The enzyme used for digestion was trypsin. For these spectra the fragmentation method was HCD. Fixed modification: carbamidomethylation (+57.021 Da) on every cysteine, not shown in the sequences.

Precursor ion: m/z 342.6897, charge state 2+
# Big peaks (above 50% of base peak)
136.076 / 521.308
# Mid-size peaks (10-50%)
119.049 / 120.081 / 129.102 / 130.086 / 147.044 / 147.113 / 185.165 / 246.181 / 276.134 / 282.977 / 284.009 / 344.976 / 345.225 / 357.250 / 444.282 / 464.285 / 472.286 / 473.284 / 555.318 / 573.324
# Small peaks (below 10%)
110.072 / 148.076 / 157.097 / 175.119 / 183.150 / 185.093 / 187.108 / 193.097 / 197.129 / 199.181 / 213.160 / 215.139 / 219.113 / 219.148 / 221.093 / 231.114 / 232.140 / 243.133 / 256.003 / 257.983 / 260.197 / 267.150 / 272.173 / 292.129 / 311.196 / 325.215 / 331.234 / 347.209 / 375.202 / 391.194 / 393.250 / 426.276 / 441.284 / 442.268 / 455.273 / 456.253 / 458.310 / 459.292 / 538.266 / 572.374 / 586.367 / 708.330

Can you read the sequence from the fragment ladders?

The precursor ion (m/z 342.6897, charge 2+) has a neutral mass of 683.365 Da.

Take water plus a proton (19.018) as the start and read the y series from the C-terminus:
y1 147.113: +128.095 = K
y2 246.181: +99.068 = V
y3 393.250: +147.069 = F
y4 464.285: +71.035 = A
y5 521.308: +57.023 = G
Remaining mass between the last y ion and MH+: 163.06 = Y

From the N-terminus, the b series, with one proton (1.007) as its origin:
b2 221.093: +220.086 = possibly G + Y (order not shown)
b3 292.129: +71.036 = A
b5 538.266: +246.137 = possibly F + V (order not shown)
Subtracting water and the last b ion from MH+: 128.10 = K

YGAFVK, calculated mass 683.364 Da, is the peptide that was matched.

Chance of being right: 0.95
What each peak is: 120.08 is immonium F, 129.10 is y1-H2O, 130.09 is y1-NH3, 136.08 is immonium Y, 147.11 is y1, 193.10 is a2, 219.11 is AF internal, 221.09 is b2, 246.18 is y2, 276.13 is GAF internal, 292.13 is b3, 375.20 is GAFV internal, 393.25 is y3, 464.29 is y4, 521.31 is y5, 538.27 is b5